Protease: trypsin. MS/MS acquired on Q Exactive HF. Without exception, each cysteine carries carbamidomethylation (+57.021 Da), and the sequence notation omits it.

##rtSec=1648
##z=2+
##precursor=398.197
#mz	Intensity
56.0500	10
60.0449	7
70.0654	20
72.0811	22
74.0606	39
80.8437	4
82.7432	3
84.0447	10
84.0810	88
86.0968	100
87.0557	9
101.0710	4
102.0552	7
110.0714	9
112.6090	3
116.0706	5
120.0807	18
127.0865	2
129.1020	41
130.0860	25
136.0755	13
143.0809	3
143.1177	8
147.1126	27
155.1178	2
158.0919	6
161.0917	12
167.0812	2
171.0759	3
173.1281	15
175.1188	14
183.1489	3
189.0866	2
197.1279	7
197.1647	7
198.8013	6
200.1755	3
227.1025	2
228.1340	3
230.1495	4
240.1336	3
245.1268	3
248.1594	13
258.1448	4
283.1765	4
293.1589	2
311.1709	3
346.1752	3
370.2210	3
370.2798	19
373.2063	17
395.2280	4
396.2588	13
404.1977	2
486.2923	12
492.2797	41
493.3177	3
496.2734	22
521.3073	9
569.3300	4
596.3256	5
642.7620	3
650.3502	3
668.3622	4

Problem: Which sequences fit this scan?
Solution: {"TSDPFTK": "near certain"}

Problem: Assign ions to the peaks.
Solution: [(147.1126, "y1"), (248.1594, "y2"), (395.2280, "y3"), (492.2797, "y4"), (189.0866, "b2"), (129.1020, "y1-H2O"), (130.0860, "y1-NH3"), (230.1495, "y2-H2O"), (171.0759, "b2-H2O"), (74.0606, "a1"), (161.0917, "a2"), (346.1752, "internal PFT"), (60.0449, "immonium S"), (70.0654, "immonium P"), (84.0810, "immonium K-NH3"), (120.0807, "immonium F")]

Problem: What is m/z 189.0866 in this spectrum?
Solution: m/z 189.0866, ion b2, the first 2 residues (TS), charge 1+.